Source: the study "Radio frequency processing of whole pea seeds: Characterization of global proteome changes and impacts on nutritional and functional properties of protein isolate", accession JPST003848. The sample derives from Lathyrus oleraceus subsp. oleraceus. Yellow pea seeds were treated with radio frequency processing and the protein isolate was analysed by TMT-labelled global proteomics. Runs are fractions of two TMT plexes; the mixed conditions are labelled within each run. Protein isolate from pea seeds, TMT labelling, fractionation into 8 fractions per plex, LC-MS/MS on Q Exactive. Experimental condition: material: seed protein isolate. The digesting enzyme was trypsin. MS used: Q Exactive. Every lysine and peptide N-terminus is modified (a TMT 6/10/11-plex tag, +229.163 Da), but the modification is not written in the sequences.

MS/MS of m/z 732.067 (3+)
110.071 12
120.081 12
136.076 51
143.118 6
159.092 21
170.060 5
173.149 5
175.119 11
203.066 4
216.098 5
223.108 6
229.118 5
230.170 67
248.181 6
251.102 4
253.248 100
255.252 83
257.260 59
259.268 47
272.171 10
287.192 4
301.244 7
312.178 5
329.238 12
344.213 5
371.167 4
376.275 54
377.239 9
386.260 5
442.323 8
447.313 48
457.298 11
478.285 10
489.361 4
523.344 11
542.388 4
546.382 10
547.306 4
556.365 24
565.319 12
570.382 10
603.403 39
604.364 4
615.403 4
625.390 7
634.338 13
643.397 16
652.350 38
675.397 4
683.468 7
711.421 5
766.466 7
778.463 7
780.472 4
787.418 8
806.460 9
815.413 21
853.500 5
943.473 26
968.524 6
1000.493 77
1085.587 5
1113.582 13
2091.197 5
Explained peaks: 376.275: y(1), 447.313: y(2), 546.382: y(3), 603.403: y(4), 766.466: y(5), 853.500: y(6), 968.524: y(7), 377.239: b(1), 478.285: b(2), 565.319: b(3), 652.350: b(4), 815.413: b(5), 943.473: b(6), 1000.493: b(7), 1113.582: b(8), 547.306: b(3)-H2O, 634.338: b(4)-H2O, 787.418: a(5), 1085.587: a(8), 203.066: internal DS, 223.108: internal SY-CO, 229.118: internal ID, 251.102: internal SY, 120.081: imm F, 136.076: imm Y, 230.170: whole tag
Putative peptide: FTSSYQGIIDSYGVAK (99%)
PTMs: only the fixed ones | Elemental formula: C95[13C]8H158N20[15N]2O30 | Share of listed intensity explained: 50% | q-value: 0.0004 | Protein match: V-type proton ATPase subunit a (KIW84_074228, A0A9D4VTH7) | Position in protein: 392-407 | Organism: Pisum sativum